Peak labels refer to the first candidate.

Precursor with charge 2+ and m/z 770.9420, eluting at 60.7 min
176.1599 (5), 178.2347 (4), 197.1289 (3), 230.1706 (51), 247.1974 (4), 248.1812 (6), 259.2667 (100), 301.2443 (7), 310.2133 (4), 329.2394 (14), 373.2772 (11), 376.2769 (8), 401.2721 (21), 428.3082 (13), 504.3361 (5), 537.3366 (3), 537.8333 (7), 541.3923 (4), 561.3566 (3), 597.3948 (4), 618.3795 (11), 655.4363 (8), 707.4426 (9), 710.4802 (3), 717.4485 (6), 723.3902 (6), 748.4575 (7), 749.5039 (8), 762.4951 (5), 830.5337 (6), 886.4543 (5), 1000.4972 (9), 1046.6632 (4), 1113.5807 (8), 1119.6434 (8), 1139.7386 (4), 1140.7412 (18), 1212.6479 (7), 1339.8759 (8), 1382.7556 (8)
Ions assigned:
230.1706	cleaved tag
329.2394	b1
428.3082	b2
1000.4972	y6
1113.5807	y7
376.2769	y1
655.4363	b4
301.2443	a1
1212.6479	y8
723.3902	y4
886.4543	y5
541.3923	b3
Candidate sequences:
1) [+229.1629]-VVINYYSN[-17.0265]K[+229.1629] | more likely than not
Precursor neutral mass: 1539.869 Da

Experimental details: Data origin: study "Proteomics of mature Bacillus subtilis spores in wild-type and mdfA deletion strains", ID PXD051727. Sample source (organism): Bacillus subtilis PY79. Conditions of this sample: strain: PY79; material: mature spores; extract: high pH reversed-phase peptide fraction; fraction: 7. The peptides come from proteins digested with trypsin. Recorded on Orbitrap Fusion.